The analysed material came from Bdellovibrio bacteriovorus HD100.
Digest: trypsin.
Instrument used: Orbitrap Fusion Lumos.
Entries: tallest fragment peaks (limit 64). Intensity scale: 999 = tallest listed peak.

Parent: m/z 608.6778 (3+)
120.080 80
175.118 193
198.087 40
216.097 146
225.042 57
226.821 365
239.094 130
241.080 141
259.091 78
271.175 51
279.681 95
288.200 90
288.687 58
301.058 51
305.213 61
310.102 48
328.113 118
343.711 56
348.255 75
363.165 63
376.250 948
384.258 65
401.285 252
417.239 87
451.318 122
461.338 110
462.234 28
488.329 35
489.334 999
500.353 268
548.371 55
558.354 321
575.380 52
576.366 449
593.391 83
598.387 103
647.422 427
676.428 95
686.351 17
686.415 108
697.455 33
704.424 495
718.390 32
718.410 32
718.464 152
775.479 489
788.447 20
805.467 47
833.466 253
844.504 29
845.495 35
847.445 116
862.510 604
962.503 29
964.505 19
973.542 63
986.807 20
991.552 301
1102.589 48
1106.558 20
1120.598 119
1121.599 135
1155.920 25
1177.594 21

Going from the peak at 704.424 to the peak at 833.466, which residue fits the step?
Subtraction gives 129.042, which matches the residue mass of glutamate (E) (129.043).

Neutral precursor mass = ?
Subtract 1.00728 from the m/z and multiply the result by 3: 1823.012 Da.

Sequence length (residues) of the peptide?
It has 14 residues.

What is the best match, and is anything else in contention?
[TMTpro]-AISQEESGAFVLLR, 0.99

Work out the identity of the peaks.
175.12: y(1) | 288.20: y(2) | 401.29: y(3) | 500.35: y(4) | 647.42: y(5) | 718.46: y(6) | 775.48: y(7) | 862.51: y(8) | 991.55: y(9) | 1120.60: y(10) | 376.25: b(1) | 489.33: b(2) | 576.37: b(3) | 704.42: b(4) | 833.47: b(5) | 962.50: b(6) | 1106.56: b(8) | 1177.59: b(9) | 271.18: y(2)-NH3 | 384.26: y(3)-NH3 | 844.50: y(8)-H2O | 973.54: y(9)-H2O | 1102.59: y(10)-H2O | 558.35: b(3)-H2O | 686.42: b(4)-H2O | 348.26: a(1) | 461.34: a(2) | 548.37: a(3) | 676.43: a(4) | 805.47: a(5) | 198.09: internal SQ-H2O | 216.10: internal SQ | 241.08: internal EE-H2O | 259.09: internal EE | 363.17: internal SGAF | 120.08: imm. F | 305.21: whole tag | 1121.60: y(10) 13C